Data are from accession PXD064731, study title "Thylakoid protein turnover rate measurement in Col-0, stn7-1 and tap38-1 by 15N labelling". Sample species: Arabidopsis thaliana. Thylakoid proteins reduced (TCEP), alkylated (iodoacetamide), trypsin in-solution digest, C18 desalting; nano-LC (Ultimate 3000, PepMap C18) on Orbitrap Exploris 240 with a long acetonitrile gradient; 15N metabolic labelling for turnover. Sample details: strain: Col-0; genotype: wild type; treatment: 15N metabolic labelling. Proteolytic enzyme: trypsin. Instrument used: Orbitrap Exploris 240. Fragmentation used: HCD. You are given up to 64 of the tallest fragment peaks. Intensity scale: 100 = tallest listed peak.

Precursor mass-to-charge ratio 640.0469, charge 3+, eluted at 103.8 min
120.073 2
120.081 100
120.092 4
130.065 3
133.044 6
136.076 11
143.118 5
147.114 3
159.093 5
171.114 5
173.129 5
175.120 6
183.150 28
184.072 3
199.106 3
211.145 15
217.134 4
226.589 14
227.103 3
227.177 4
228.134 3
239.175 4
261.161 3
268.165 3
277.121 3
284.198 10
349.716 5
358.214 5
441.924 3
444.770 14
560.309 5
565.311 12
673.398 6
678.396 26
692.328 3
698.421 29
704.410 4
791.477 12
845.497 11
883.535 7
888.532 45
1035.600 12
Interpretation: LGLLFEPIFPILNLYR
Match confidence: 99%
Mass error: +3.2 ppm
Matched intensity: 74%
Backbone bonds with an ion: 9 of 15
Measured neutral mass: 1917.119 Da
Stretches of unproven order: L1-G2, L4-E6, P7-I8, N13-Y15
Annotated peaks: {"immonium F": 120.081, "immonium Y": 136.076, "a2": 143.118, "b2": 171.114, "y1": 175.120, "int(PI-CO)": 183.150, "int(PI)": 211.145, "int(EP)": 227.103, "int(LL)": 227.177, "int(LN)": 228.134, "int(LF)": 261.161, "int(FE)": 277.121, "b3": 284.198, "int(PIF)": 358.214, "y7(2+)": 444.770, "y4": 565.311, "b6": 673.398, "y5": 678.396, "y6": 791.477, "b8": 883.535, "y7": 888.532, "y8": 1035.600}